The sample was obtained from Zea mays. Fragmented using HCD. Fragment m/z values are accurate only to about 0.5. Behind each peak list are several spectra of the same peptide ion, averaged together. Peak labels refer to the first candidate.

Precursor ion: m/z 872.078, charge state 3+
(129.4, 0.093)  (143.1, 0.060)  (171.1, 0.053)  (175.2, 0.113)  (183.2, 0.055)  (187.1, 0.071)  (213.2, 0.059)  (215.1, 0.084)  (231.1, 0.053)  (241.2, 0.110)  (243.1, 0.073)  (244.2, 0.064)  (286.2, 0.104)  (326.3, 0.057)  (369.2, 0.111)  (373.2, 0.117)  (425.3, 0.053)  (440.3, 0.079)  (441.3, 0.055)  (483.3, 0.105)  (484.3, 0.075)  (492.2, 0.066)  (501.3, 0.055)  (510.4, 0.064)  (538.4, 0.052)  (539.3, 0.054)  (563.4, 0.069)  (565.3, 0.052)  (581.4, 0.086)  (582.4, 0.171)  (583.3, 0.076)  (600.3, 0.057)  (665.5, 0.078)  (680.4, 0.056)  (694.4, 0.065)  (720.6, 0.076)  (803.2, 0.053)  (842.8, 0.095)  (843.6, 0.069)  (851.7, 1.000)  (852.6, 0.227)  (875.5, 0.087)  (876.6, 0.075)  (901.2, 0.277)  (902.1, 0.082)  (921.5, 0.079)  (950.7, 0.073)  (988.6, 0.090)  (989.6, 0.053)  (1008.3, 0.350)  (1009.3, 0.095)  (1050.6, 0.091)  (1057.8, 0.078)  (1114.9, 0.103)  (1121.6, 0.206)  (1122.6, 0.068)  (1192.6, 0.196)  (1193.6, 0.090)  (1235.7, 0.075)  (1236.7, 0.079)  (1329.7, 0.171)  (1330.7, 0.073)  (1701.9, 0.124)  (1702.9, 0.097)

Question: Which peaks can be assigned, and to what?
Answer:
- y1, 175.2
- a2, 231.1
- b2-H2O, 241.2
- b3-H2O, 369.2
- y3-H2O, 373.2
- b4-H2O, 483.3
- y4, 492.2
- b4, 501.3
- y5, 563.4
- b5-H2O, 582.4
- b5, 600.3
- y12²⁺, 665.5
- y6, 694.4
- y14²⁺, 803.2
- y15²⁺, 851.7
- y16²⁺, 901.2
- y8, 921.5
- y17²⁺, 950.7
- y18²⁺, 1008.3
- y9, 1050.6
- y19²⁺, 1057.8
- y20²⁺, 1114.9
- y10, 1121.6
- y10 isotope, 1122.6
- y11, 1192.6
- y11 isotope, 1193.6
- y12, 1329.7
- y12 isotope, 1330.7
- y15, 1701.9
- y15 isotope, 1702.9

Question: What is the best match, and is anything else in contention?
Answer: EEQNVDVVPFQHAAENLMATTDR - 0.99

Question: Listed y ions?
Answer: y1, y4, y5, y6, y8, y9, y10, y11, y12, y14, y15, y16, y17, y18, y19 and y20.